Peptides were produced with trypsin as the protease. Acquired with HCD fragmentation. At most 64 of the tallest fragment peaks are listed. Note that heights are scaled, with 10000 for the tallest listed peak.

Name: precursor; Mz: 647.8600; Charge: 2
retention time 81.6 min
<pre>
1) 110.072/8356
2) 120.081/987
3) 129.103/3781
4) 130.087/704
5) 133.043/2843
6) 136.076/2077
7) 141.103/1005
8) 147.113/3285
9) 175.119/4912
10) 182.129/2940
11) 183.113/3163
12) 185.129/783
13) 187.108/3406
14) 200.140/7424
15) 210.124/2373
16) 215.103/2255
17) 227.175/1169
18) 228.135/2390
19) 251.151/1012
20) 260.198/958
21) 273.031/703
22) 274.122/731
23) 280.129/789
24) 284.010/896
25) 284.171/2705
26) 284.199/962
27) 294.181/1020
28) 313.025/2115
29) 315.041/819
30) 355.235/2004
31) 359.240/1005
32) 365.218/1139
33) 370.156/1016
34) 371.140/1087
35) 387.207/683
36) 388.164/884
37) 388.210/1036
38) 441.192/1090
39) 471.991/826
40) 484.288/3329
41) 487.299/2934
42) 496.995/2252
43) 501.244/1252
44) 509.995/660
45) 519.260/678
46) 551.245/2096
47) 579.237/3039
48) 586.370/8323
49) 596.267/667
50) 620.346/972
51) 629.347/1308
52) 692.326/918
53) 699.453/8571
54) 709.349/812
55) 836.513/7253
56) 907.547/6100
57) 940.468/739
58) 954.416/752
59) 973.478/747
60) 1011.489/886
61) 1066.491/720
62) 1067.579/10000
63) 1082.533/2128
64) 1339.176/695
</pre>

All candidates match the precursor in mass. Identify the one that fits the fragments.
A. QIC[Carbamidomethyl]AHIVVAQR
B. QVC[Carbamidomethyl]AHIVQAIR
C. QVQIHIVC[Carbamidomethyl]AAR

Selected: B, QVC[Carbamidomethyl]AHIVQAIR.

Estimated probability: 0.99
Assigned peaks:
immonium H: 110.072
immonium C(cam): 133.043
y1: 175.119
internal AI: 185.129
a2: 200.140
b2-18: 210.124
b2: 228.135
internal HI: 251.151
y3: 359.240
b3-18: 370.156
b3-17: 371.140
b3: 388.164
b4-18: 441.192
y4: 487.299
b5-17: 579.237
y5: 586.370
b5: 596.267
b6-17: 692.326
y6: 699.453
b6: 709.349
y7: 836.513
y8: 907.547
y9: 1067.579